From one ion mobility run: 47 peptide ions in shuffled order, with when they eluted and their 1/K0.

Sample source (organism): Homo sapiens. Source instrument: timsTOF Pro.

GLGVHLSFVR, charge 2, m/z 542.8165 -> 1/K0 0.897, RT 53.5 min
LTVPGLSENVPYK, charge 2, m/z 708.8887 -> 1/K0 0.987, RT 63.6 min
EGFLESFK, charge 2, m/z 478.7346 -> 1/K0 0.835, RT 56.7 min
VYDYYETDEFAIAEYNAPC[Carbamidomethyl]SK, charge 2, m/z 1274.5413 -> 1/K0 1.328, RT 73.5 min
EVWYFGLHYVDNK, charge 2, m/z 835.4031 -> 1/K0 1.087, RT 69.3 min
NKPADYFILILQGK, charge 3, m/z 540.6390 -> 1/K0 0.847, RT 82.7 min
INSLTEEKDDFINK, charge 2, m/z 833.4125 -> 1/K0 1.100, RT 43.6 min
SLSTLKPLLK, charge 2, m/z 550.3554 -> 1/K0 0.917, RT 44.6 min
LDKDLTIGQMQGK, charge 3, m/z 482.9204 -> 1/K0 0.785, RT 39.0 min
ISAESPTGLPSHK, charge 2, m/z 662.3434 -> 1/K0 0.955, RT 29.5 min
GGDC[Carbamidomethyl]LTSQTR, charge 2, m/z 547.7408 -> 1/K0 0.855, RT 18.1 min
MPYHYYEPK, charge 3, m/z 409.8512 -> 1/K0 0.756, RT 31.1 min
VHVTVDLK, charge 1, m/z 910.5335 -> 1/K0 1.177, RT 31.4 min
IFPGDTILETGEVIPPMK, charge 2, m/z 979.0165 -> 1/K0 1.162, RT 89.4 min
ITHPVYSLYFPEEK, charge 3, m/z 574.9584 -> 1/K0 0.841, RT 58.8 min
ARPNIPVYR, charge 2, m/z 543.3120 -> 1/K0 0.875, RT 30.7 min
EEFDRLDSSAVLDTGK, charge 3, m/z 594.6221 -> 1/K0 0.814, RT 53.6 min
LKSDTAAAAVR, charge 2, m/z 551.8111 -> 1/K0 0.882, RT 17.6 min
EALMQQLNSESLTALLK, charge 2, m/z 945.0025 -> 1/K0 1.158, RT 90.8 min
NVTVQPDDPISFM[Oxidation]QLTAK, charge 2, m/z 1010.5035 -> 1/K0 1.183, RT 70.0 min
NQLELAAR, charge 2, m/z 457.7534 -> 1/K0 0.812, RT 30.6 min
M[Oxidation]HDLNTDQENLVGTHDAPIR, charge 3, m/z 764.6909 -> 1/K0 0.970, RT 40.9 min
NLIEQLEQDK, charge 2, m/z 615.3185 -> 1/K0 0.907, RT 59.2 min
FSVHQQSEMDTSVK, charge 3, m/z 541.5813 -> 1/K0 0.817, RT 32.5 min
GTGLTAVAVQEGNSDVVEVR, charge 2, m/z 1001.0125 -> 1/K0 1.197, RT 58.8 min
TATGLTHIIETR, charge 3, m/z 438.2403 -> 1/K0 0.800, RT 41.2 min
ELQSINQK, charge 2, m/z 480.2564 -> 1/K0 0.817, RT 18.8 min
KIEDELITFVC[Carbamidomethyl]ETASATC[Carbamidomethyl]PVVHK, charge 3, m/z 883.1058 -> 1/K0 1.079, RT 87.4 min
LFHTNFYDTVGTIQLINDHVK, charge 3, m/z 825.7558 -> 1/K0 1.069, RT 76.1 min
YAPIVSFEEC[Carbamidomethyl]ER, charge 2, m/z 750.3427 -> 1/K0 1.013, RT 57.3 min
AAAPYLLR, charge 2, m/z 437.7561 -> 1/K0 0.797, RT 42.6 min
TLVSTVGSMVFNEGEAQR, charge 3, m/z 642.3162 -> 1/K0 0.887, RT 76.9 min
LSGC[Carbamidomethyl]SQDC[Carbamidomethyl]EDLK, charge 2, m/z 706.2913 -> 1/K0 0.971, RT 25.3 min
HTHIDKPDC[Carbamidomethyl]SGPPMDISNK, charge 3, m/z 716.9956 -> 1/K0 0.918, RT 30.3 min
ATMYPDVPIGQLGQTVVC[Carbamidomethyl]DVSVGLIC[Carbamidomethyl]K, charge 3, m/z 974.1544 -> 1/K0 1.138, RT 105.0 min
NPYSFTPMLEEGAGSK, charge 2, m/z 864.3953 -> 1/K0 1.055, RT 63.1 min
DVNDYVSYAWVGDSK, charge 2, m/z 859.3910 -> 1/K0 1.087, RT 70.3 min
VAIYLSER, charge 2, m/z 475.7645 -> 1/K0 0.842, RT 41.6 min
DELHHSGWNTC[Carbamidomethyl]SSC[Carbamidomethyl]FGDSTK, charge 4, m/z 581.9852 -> 1/K0 0.872, RT 37.4 min
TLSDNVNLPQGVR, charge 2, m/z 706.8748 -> 1/K0 0.982, RT 48.8 min
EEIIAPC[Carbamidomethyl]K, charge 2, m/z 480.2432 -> 1/K0 0.814, RT 30.3 min
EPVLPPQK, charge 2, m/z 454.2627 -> 1/K0 0.863, RT 28.0 min
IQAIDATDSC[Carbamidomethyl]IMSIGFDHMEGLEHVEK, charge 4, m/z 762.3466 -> 1/K0 0.976, RT 82.5 min
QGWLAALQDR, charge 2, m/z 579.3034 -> 1/K0 0.891, RT 61.8 min
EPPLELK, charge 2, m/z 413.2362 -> 1/K0 0.805, RT 37.4 min
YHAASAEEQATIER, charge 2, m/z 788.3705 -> 1/K0 1.017, RT 25.4 min
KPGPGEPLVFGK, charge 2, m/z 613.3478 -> 1/K0 0.911, RT 38.2 min